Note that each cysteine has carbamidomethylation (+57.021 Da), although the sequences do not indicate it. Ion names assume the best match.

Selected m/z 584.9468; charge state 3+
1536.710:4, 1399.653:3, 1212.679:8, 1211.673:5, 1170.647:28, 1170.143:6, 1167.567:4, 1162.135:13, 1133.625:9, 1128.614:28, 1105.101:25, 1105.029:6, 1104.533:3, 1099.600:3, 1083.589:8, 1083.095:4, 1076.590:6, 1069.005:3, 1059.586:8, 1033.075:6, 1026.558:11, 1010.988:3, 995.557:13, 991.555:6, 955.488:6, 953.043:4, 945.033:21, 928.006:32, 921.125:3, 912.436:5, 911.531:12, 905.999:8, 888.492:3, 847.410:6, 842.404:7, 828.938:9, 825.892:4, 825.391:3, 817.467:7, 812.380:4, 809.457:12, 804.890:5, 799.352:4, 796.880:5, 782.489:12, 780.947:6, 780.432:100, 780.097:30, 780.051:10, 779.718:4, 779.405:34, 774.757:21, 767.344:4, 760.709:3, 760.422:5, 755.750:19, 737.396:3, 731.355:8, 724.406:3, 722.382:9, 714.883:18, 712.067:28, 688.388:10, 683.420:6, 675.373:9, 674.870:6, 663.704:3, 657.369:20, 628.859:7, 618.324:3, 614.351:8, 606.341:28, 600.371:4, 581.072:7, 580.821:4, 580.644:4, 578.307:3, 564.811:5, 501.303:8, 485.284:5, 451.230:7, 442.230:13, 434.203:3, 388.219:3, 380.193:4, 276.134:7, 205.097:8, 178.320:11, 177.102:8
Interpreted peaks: 731.355 y13²⁺ | 804.890 y14²⁺ | 799.352 z7 | 912.436 z8 | 796.880 z14²⁺ | 380.193 c4 | 842.404 c8 | 955.488 c9 | 1167.567 c11 | 1399.653 c13 | 1536.710 c14 | 812.380 c15²⁺ | 177.102 y3-H2O²⁺
Candidate peptides:
- SGFADAIYLDPMTHSK - 0.85
- other - 0.15
Modifications: none; Formula: C78H117N19O25S; Calculated monoisotopic mass: 1751.8189 Da; Precursor error: -0.2 ppm; Matched intensity: 8%; Backbone bonds with an ion: 9 of 15; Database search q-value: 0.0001; Precursor neutral mass: 1751.819 Da; Order not shown by the fragments: S1-G2, D5-Y8, D10-P11, M12-T13
Likely interfering peptide: GFAGTLASGIVHKGDEVVVLPSGK, 4+, precursor 585.33. Ions: 205.097 b2 | 276.134 b3 | 388.219 y4 | 434.203 b5 | 501.303 y5 | 600.371 y6 | 618.324 b7 | 1099.600 y11

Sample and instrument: The study asks whether a non-polymerizing form of uromodulin that keeps the external hydrophobic patch (THP+EHP) exists in urine and serum. Uromodulin was immunoprecipitated from human urine (after removing polymerizing THP) or from serum and digested with trypsin or chymotrypsin to map its C terminus by LC-MS/MS with different fragmentation modes. Sample conditions: organism: Homo sapiens; method: Orbitrap Fusion Lumos, trypsin digest, EThcD. The enzyme used for digestion was trypsin. Acquired with EThcD fragmentation.